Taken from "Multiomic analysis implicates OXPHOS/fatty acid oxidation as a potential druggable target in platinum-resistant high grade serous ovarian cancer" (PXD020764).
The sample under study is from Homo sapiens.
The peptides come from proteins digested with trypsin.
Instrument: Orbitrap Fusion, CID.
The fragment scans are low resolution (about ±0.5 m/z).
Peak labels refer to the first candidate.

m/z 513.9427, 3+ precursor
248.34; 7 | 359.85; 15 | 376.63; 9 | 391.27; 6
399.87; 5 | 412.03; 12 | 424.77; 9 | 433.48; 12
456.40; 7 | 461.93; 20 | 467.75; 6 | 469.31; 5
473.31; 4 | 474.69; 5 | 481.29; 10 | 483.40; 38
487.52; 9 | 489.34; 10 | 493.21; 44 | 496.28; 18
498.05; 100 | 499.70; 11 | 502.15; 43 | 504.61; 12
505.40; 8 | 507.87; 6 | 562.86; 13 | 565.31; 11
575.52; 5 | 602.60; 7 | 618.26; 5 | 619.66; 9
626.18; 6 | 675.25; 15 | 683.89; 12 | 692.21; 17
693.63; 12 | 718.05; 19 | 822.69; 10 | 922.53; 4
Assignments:
- 391.27: y3 +TDR
- 618.26: y5 +VQ
- 675.25: y6 +G
- 412.03: y7^2+ +F
- 359.85: b5^2+
- 433.48: b6^2+ +F
- 922.53: b7 +G
- 461.93: b7^2+
- 575.52: b9^2+ +VQ
- 473.31: b3-H2O
- 502.15: b8-H2O^2+ or y4-NH3
- 507.87: parent-H2O^3+
Match: [TMT6plex]-GFGGK[Acetyl]FGVQTDR [confident, 99%]
Mods: a TMT 6/10/11-plex tag on the N-terminus and acetylation on K5
Chemical formula: C66[13C]4H107N18[15N]O20
Intensity explained: 26%
Bonds covered: 4 of 11
Protein: Src substrate cortactin (CTTN, Q14247)
Location: 231-242
Protein's organism: Homo sapiens
Measured neutral mass: 1538.806 Da
Residues whose order the peaks leave open: G1-K5, V8-Q9, T10-R12